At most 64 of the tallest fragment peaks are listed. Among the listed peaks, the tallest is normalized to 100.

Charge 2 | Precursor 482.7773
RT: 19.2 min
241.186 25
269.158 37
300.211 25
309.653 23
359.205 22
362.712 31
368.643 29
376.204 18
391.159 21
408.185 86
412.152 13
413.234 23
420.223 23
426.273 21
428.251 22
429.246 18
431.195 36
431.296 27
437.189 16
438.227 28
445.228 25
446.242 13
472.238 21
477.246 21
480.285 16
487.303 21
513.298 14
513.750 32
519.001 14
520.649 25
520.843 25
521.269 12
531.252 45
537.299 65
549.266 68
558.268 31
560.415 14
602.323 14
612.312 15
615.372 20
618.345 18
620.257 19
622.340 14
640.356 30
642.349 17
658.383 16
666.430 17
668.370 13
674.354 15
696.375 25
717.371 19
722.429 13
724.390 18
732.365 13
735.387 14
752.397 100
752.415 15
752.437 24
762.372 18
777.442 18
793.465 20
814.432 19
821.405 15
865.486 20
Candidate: VLGGTGYIGK (prob. 0.20); VIGGTGYIGK (prob. 0.20); VLGGTGYLGK (prob. 0.20)
Annotated peaks for the first candidate:
| m/z | ion |
|---|---|
| 269.158 | y5(2+) |
| 428.251 | b5 |
| 480.285 | y4 |
| 537.299 | y5 |
| 752.397 | y8 |
| 865.486 | y9 |

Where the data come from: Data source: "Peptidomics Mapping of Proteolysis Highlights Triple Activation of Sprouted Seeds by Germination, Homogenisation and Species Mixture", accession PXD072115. Acquisition was done on timsTOF Pro.